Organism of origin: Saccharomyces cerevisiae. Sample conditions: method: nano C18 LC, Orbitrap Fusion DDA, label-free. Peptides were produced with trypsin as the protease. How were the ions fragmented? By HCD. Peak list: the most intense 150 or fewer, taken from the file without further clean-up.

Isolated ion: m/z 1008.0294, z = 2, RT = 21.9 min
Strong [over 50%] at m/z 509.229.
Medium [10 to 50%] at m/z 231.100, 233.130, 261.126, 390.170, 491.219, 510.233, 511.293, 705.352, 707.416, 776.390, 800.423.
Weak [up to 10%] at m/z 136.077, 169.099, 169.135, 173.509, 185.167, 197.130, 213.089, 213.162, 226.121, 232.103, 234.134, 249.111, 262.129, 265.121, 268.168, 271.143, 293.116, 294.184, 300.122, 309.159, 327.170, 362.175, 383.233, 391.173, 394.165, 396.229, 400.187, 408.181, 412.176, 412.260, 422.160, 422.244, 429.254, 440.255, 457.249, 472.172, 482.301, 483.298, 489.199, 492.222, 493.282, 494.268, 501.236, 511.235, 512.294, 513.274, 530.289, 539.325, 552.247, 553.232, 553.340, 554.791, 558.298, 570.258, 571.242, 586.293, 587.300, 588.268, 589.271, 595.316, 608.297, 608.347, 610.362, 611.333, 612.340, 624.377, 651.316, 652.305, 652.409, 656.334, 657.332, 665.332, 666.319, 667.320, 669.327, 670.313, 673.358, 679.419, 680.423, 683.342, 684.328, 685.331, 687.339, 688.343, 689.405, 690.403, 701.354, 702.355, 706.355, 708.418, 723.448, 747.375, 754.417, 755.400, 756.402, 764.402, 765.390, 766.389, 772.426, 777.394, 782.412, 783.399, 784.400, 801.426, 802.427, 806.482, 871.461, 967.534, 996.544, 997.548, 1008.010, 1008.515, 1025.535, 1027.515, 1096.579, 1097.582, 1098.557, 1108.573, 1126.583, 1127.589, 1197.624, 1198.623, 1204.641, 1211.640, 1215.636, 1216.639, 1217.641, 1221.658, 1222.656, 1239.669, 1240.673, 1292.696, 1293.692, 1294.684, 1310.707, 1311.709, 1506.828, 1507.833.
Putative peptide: IVSTEGNVPQTLAPVPYET [secure]
Chemical formula: C90H143N21O31
Calculated monoisotopic mass: 2014.0259 Da
Measured neutral mass: 2014.044 Da
Annotated peaks: 136.077 [imm. Y], 169.099 [int(AP)], 169.135 [int(VP-CO)], 185.167 [a2], 197.130 [int(VP)], 213.162 [b2], 226.121 [int(PQ)], 231.100 [y2-H2O], 232.103 [y2-H2O 13C], 233.130 [int(PY-CO)], 234.134 [int(PY-CO) 13C], 249.111 [y2], 261.126 [int(PY)], 262.129 [int(PY) 13C], 265.121 [int(YE-CO)], 268.168 [int(APV)], 271.143 [int(GNV)], 293.116 [int(YE)], 294.184 [int(PVP)], 309.159 [int(PQT-H2O)], 327.170 [int(PQT)], 383.233 [b4-H2O], 390.170 [int(PYE)], 391.173 [int(PYE) 13C], 394.165 [y3-H2O], 400.187 [int(EGNV)], 412.176 [y3], 440.255 [int(PQTL)], 457.249 [int(PVPY)], 491.219 [y4-H2O], 492.222 [y4-H2O 13C], 509.229 [y4], 510.233 [y4 13C], 511.235 [y4 13C2], 511.293 [int(PQTLA)], 512.294 [int(PQTLA) 13C], 530.289 [b5], 586.293 [int(PVPYE)], 587.300 [int(PVPYE) 13C], 608.297 [y5], 608.347 [int(PQTLAP)], 673.358 [a7], 683.342 [b7-H2O], 684.328 [b7-NH3], 685.331 [b7-NH3 13C], 687.339 [y6-H2O], 688.343 [y6-H2O 13C], 701.354 [b7], 702.355 [b7 13C], 705.352 [y6], 706.355 [y6 13C], 772.426 [a8], 776.390 [y7], 777.394 [y7 13C], 782.412 [b8-H2O], 783.399 [b8-NH3], 784.400 [b8-NH3 13C], 800.423 [b8], 801.426 [b8 13C], 802.427 [b8 13C2], 871.461 [y8-H2O], 997.548 [a10], 1025.535 [b10], 1108.573 [b11-H2O], 1126.583 [b11], 1127.589 [b11 13C], 1197.624 [y11-H2O], 1198.623 [y11-H2O 13C], 1215.636 [y11], 1216.639 [y11 13C], 1217.641 [y11 13C2], 1221.658 [b12-H2O], 1222.656 [b12-H2O 13C], 1239.669 [b12], 1240.673 [b12 13C], 1292.696 [b13-H2O], 1293.692 [b13-H2O 13C], 1294.684 [b13-H2O 13C2], 1310.707 [b13], 1311.709 [b13 13C], 1506.828 [b15], 1507.833 [b15 13C]